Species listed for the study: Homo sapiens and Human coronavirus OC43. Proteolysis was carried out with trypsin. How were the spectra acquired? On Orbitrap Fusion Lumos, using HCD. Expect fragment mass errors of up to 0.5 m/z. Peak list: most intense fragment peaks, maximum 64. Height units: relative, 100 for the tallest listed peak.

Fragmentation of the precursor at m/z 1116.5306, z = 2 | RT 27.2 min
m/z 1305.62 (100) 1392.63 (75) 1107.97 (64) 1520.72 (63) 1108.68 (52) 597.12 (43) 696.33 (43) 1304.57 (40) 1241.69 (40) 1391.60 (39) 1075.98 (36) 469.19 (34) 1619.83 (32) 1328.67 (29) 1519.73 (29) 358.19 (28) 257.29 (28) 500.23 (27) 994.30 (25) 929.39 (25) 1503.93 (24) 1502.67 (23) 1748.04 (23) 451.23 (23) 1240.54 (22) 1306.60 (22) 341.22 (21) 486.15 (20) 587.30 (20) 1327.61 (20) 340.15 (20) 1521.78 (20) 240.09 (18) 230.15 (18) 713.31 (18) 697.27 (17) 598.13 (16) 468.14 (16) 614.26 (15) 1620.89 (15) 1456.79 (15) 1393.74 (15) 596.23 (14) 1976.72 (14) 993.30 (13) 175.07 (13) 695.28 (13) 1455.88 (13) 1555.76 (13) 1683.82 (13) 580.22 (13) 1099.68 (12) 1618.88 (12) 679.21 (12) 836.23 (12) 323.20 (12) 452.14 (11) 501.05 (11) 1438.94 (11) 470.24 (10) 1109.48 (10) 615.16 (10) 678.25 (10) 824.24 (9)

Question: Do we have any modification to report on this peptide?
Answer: Yes, the peptide is modified: oxidation on M15.

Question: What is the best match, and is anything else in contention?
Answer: QQTQQVQSPVDSATM(+15.99)SPVER [secure]

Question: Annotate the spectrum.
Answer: y1 +R (175.07), y4 +PVE (500.23), y5 +S (587.30), y9 (993.30), y10 +D (1108.68), y12 +PV (1304.57), y13 +S (1391.60), y14 +Q (1519.73), y15 +V (1618.88), b2 +QQ (257.29), b3 +T (358.19), b4 +Q (486.15), b5 +Q (614.26), b6 +V (713.31), y14-NH3 (1502.67), b2-NH3 (240.09), b3-H2O (340.15), b3-NH3 (341.22), b4-H2O (468.14), b4-NH3 (469.19), b5-H2O (596.23), b5-NH3 (597.12), b6-H2O (695.28), b7-NH3 (824.24), y13(2+) or b6-NH3 (696.33), parent-H2O(2+) (1107.97), b4-NH3+i (470.24), y4+i (501.05), b5-NH3+i (598.13), y10+i (1109.48)